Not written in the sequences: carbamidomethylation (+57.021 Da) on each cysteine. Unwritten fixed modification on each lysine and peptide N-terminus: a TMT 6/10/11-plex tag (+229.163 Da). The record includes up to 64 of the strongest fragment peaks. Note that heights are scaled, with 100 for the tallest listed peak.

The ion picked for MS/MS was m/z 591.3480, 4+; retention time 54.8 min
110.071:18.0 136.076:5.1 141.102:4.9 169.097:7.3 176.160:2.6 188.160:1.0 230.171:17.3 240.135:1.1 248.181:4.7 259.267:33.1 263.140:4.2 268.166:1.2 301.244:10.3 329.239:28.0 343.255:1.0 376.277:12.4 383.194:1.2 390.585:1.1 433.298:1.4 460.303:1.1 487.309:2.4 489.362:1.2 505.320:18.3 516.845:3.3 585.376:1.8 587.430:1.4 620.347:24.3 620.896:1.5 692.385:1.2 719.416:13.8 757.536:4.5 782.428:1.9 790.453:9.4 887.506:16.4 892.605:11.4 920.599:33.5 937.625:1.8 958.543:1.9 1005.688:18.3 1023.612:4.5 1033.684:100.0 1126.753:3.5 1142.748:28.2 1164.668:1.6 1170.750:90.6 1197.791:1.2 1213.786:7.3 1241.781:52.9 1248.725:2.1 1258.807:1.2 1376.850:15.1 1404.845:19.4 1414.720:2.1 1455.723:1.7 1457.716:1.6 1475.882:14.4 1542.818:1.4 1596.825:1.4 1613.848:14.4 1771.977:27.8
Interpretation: KIGYLHAYAPAVN[Deamidated]EK 0.99
PTMs: deamidation on N13 | Chemical formula: C102[13C]12H179N22[15N]3O28 | Monoisotopic mass: 2361.3665 Da | Error: -1.5 ppm | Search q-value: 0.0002 | Source protein: Uncharacterized protein YfkD (yfkD, O34579) | Taxon: Bacillus subtilis | Neutral mass: 2361.363 Da
Marked peaks: 376.28 -> y1 | 505.32 -> y2 | 620.35 -> y3 | 719.42 -> y4 | 790.45 -> y5 | 887.51 -> y6 | 958.54 -> y7 | 587.43 -> b1 | 757.54 -> b3 | 920.60 -> b4 | 1033.68 -> b5 | 1170.75 -> b6 | 1241.78 -> b7 | 1404.85 -> b8 | 1475.88 -> b9 | 487.31 -> y2-H2O | 892.61 -> a4 | 1005.69 -> a5 | 1142.75 -> a6 | 1213.79 -> a7 | 1376.85 -> a8 | 141.10 -> internal-AP-CO | 169.10 -> internal-AP | 240.14 -> internal-APA | 268.17 -> internal-PAV | 383.19 -> internal-PAVN[Deamidated] | 110.07 -> imm(H) | 136.08 -> imm(Y) | 230.17 -> whole tag

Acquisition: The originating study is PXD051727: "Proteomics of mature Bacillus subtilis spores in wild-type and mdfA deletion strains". This one is from Bacillus subtilis PY79. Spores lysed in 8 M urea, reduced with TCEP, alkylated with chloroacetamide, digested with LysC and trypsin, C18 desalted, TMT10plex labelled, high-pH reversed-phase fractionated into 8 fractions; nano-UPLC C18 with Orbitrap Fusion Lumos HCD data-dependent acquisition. Experimental condition: strain: PY79; material: mature spores; extract: high pH reversed-phase peptide fraction; fraction: 5. Enzyme: trypsin.